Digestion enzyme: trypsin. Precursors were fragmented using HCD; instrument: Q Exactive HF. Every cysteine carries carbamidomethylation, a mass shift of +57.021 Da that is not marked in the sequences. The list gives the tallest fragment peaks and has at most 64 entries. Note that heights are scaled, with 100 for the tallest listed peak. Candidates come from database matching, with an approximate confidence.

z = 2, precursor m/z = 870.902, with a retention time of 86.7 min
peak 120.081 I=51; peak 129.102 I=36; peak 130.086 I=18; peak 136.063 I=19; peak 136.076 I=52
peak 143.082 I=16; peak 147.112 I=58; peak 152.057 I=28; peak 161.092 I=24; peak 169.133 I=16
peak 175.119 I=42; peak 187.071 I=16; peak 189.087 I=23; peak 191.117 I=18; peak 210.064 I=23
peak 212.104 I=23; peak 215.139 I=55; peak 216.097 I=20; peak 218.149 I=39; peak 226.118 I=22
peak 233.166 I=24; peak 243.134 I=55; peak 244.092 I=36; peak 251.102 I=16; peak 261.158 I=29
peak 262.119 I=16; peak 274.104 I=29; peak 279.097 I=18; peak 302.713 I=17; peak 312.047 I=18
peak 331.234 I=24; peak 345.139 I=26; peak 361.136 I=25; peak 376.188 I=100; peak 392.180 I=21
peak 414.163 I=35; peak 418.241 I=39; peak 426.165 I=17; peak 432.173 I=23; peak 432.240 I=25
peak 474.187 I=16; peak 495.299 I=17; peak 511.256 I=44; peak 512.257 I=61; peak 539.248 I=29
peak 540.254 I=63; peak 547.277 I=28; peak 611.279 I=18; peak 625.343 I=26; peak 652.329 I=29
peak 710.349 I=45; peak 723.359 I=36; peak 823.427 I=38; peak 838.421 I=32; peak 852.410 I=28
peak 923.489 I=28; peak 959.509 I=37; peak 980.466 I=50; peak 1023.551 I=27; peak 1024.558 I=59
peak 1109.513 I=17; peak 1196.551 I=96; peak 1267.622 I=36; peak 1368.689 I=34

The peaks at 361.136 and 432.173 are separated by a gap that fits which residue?
Peak-to-peak difference 71.037; matches alanine (A), residue mass 71.037.

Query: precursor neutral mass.
From (m/z − 1.00728) × 2 we get 1739.789 Da.

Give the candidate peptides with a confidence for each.
STGDALSEGAEAGYDAVK
Reliability: high, 99%

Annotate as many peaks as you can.
y1-H2O 129.102, y1-NH3 130.086, Imm-Y 136.076, y1 147.112, a2 161.092, b2 189.087, int GDA 244.092, int TGD 274.104, int TGDA 345.139, b4 361.136, b5-H2O 414.163, b5 432.173, y4 432.240, y6 652.329, y7 723.359, y8 852.410, y10 980.466, y11 1109.513, y12 1196.551
Apparently also in the isolation window: LEETNETVLYEGSVR [z=2] - y1 175.119, b2 243.134, y4 418.241, y6 710.349, y7 823.427, y9 1023.551